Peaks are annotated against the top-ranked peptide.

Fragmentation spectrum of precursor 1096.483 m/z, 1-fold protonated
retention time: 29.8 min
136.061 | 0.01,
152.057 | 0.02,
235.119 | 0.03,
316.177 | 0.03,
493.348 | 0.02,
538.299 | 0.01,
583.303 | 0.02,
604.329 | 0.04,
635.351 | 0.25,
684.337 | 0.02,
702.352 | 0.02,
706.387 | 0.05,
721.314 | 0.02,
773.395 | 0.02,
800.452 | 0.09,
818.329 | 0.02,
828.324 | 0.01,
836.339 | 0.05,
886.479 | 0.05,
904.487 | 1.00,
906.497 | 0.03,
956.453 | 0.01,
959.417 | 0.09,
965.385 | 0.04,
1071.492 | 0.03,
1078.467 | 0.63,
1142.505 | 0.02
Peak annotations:
959.417 → y8
235.119 → b2 +HP
721.314 → b6
836.339 → b7 +D
965.385 → b8 +E
818.329 → b7-H2O
1078.467 → p-H2O
Shortlist:
* HPVEEEDEL	secure
Modifications: none; Matched intensity: 33%; Cleavages seen: 5 of 8; Protein match: General vesicular transport factor p115 (USO1, O60763); Taxon: Homo sapiens

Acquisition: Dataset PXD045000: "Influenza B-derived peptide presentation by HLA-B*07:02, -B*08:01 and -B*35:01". Sample from Homo sapiens. Sample conditions: strain: C1R.B*35:01; material: B-lymphoblastoid cells; genotype: transfected with HLA-B*35:01; treatment: uninfected; extract: HLA class I peptides immunopurified with W6/32 antibody; fraction: pool 1. Enzyme: none (no digestion step). Instrument | Q Exactive.